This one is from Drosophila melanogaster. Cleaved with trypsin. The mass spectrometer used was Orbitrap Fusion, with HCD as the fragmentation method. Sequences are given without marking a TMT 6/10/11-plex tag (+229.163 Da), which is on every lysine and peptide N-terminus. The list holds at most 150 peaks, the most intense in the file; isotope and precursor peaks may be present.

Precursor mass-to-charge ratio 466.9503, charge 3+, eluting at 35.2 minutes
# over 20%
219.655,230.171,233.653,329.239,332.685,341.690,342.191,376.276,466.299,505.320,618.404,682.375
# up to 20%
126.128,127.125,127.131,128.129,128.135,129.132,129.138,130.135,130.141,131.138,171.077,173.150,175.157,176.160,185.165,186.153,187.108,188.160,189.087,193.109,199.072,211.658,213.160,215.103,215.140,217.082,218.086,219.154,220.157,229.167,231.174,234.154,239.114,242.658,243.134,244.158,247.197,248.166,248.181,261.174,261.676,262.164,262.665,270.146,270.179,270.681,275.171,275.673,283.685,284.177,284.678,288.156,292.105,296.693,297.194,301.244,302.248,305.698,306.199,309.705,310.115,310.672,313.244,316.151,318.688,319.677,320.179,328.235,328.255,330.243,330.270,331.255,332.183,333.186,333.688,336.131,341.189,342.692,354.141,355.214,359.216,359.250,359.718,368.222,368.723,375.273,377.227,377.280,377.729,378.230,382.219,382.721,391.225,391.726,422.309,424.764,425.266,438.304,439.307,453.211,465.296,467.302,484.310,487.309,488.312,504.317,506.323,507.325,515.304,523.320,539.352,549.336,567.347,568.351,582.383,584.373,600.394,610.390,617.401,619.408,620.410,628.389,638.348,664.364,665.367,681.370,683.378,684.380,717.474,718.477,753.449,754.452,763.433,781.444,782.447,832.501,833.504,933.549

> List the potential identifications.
{"VHTDVIEK": "very strong"}

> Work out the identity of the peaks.
341.69 = b4++, 505.32 = y2, 682.38 = b4, 376.28 = y1, 332.69 = b4-H2O++, 618.40 = y3, 342.19 = b4++ isotope, 329.24 = b1, 233.65 = b2++, 230.17 = cleaved tag, 506.32 = y2 isotope, 275.17 = b3-H2O++, 284.18 = b3++, 683.38 = b4 isotope, 487.31 = y2-H2O, 333.19 = b4-H2O++ isotope, 129.14 = tag reporter, 301.24 = a1, 619.41 = y3 isotope, 130.14 = tag reporter, 130.14 = tag reporter, 129.13 = tag reporter, 127.13 = tag reporter, 131.14 = tag reporter, 128.14 = tag reporter, 128.13 = tag reporter, 717.47 = y4, 127.13 = tag reporter, 126.13 = tag reporter, 781.44 = b5, 217.08 = int TD, 438.30 = a2, 377.28 = y1 isotope, 391.23 = b5++, 664.36 = b4-H2O, 234.15 = b2++ isotope, 832.50 = y5, 342.69 = b4++ 2nd isotope, 330.24 = b1 isotope, 275.67 = b3-H2O++ isotope, 187.11 = int DV-CO, 284.68 = b3++ isotope, 567.35 = b3, 354.14 = int HTD, 753.45 = a5, 718.48 = y4 isotope, 185.17 = int VI-CO, 782.45 = b5 isotope, 488.31 = y2-H2O isotope, 215.14 = int IE-CO, 231.17 = cleaved tag isotope, 391.73 = b5++ isotope, 684.38 = b4 2nd isotope, 382.22 = b5-H2O++, 507.33 = y2 2nd isotope, 244.16 = y2-H2O++, 665.37 = b4-H2O isotope, 833.50 = y5 isotope, 189.09 = int TD-CO, 333.69 = b4-H2O++ 2nd isotope, 763.43 = b5-H2O, 620.41 = y3 2nd isotope, 316.15 = int TDV, 302.25 = a1 isotope, 439.31 = a2 isotope, 754.45 = a5 isotope, 336.13 = int HTD-H2O, 600.39 = y3-H2O, 359.25 = y1-NH3, 549.34 = b3-H2O, 239.11 = int HT, 539.35 = a3, 243.13 = int IE, 568.35 = b3 isotope, 453.21 = int HTDV, 215.10 = int DV, 199.07 = int TD-H2O, 382.72 = b5-H2O++ isotope, 933.55 = y6, 218.09 = int TD isotope, 309.71 = y3++, 213.16 = int VI